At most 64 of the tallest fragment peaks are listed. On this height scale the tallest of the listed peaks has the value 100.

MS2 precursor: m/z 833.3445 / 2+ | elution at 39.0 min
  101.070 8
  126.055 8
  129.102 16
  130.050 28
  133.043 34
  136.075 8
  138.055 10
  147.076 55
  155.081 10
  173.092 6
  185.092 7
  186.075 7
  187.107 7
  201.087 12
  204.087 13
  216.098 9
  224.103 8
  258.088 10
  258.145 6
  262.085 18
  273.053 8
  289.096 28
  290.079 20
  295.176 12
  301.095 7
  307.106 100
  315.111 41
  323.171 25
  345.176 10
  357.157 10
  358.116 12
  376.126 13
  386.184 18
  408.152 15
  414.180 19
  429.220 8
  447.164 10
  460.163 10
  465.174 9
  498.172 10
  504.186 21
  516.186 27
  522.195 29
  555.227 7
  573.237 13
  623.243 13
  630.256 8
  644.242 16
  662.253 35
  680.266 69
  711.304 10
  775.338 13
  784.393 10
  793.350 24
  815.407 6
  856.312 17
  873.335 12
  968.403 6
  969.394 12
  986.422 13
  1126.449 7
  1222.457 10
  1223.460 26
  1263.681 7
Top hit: GPC[Carbamidomethyl]VSENEIGTGGTC[Carbamidomethyl]Q
Probability correct: 0.99
Mass error: -1.6 ppm
Bond coverage: 12 of 15
Source protein: Protein transport protein Sec23A (Sec23a, Q01405)
Residues: 430-445
Residues whose order the peaks leave open: G1-P2, S5-E6, N7-E8
Peaks accounted for: immonium Q (101.070) | y1-NH3 (130.050) | immonium C(cam) (133.043) | y1 (147.076) | b2 (155.081) | internal-VS (187.107) | internal-GTG (216.098) | internal-PC[Carbamidomethyl] (258.088) | internal-TC[Carbamidomethyl] (262.085) | y2-H2O (289.096) | y2-NH3 (290.079) | y2 (307.106) | b3 (315.111) | internal-PC[Carbamidomethyl]V (357.157) | internal-GGTC[Carbamidomethyl] (376.126) | a4 (386.184) | y3 (408.152) | b4 (414.180) | y4-H2O (447.164) | internal-SENE (460.163) | y4 (465.174) | y5-H2O (504.186) | y5 (522.195) | y6 (623.243) | b6 (630.256) | y7-H2O (662.253) | y7 (680.266) | y8-H2O (775.338) | y8 (793.350) | b8-NH3 (856.312) | b8 (873.335) | b9-H2O (968.403) | b9-NH3 (969.394) | b9 (986.422)

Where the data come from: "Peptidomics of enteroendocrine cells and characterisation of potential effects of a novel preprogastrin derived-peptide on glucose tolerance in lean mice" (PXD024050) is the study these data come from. Organism(s): Mus musculus. Peptides analyzed as is, no protease digest. Analysis was carried out on Q Exactive.